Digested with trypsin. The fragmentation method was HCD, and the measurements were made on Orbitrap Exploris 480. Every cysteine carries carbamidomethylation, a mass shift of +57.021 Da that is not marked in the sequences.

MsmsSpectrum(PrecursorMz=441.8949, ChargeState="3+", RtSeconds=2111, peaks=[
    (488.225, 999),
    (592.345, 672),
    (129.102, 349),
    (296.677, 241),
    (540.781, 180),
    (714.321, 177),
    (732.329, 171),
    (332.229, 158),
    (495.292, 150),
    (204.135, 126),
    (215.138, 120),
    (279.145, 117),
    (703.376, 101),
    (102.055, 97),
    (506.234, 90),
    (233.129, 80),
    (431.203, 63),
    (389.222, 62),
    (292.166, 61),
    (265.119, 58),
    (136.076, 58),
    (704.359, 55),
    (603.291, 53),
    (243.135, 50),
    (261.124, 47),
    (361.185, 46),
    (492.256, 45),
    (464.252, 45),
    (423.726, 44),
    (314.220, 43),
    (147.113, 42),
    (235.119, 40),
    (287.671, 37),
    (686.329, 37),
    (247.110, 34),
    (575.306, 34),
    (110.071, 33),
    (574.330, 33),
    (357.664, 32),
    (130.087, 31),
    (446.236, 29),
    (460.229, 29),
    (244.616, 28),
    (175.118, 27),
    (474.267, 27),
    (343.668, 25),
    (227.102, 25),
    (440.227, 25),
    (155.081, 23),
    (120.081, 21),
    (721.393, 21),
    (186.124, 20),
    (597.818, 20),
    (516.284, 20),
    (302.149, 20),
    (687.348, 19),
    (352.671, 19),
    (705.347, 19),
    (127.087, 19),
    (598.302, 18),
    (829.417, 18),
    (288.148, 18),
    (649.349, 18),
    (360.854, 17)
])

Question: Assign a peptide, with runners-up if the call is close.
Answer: EYRGPEPYKGK - confident, 99%

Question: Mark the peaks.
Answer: {"488.225": "b4-H2O", "592.345": "y5", "129.102": "y1-H2O", "296.677": "y5++", "714.321": "b6-H2O", "732.329": "b6", "332.229": "y3", "495.292": "y4", "204.135": "y2", "703.376": "y6-H2O", "102.055": "a1", "506.234": "b4", "233.129": "int(PY-CO)", "431.203": "b3-H2O", "389.222": "int(PYK)", "292.166": "int(YK)", "265.119": "a2", "136.076": "imm(Y)", "704.359": "y6-NH3", "603.291": "b5", "261.124": "int(PY)", "314.220": "y3-H2O", "147.113": "y1", "357.664": "b6-H2O++", "130.087": "y1-NH3", "244.616": "b4-H2O++", "227.102": "int(PE)", "440.227": "int(RGPE)", "155.081": "int(GP)", "721.393": "y6", "186.124": "y2-H2O", "597.818": "y10++", "516.284": "y9++", "302.149": "b5++", "127.087": "int(GP-CO)"}

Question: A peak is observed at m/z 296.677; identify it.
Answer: Ion y5++ is the peak at m/z 296.677: the last 5 residues (PYKGK), charge 2+.

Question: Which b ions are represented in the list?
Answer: b4, b5 and b6.

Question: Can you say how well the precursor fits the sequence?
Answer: We calculate m/z 441.8946, so the error is +0.7 ppm.